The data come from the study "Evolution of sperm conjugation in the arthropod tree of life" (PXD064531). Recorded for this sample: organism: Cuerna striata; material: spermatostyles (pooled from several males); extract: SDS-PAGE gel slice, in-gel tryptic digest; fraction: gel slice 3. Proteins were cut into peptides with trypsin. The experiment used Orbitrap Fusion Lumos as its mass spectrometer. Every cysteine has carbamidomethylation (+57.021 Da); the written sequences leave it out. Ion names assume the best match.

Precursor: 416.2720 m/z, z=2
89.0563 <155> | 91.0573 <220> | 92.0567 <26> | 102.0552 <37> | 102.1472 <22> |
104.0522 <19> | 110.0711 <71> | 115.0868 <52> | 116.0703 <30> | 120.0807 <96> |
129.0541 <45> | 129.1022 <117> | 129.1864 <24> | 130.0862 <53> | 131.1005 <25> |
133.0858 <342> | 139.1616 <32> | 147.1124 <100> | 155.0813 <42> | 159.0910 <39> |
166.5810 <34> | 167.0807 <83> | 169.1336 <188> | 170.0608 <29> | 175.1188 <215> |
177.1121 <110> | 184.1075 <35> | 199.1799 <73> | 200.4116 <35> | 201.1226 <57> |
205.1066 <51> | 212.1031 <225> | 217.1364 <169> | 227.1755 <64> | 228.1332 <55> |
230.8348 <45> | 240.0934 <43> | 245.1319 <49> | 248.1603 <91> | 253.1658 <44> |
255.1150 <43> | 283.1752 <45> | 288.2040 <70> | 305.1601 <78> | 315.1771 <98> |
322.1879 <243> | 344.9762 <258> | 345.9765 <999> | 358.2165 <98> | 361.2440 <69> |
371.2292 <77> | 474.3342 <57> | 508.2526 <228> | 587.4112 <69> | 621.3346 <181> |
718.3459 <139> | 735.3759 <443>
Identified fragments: 104.0522 imm M; 129.1022 y1-H2O; 130.0862 y1-NH3; 147.1124 y1; 217.1364 a2; 245.1319 b2; 248.1603 y2; 358.2165 b3; 361.2440 y3; 474.3342 y4; 587.4112 y5
Hits:
#1 IMLLLTK, 90%
PTMs: none; Calculated monoisotopic mass: 830.5299 Da; Bond coverage: 5 of 6; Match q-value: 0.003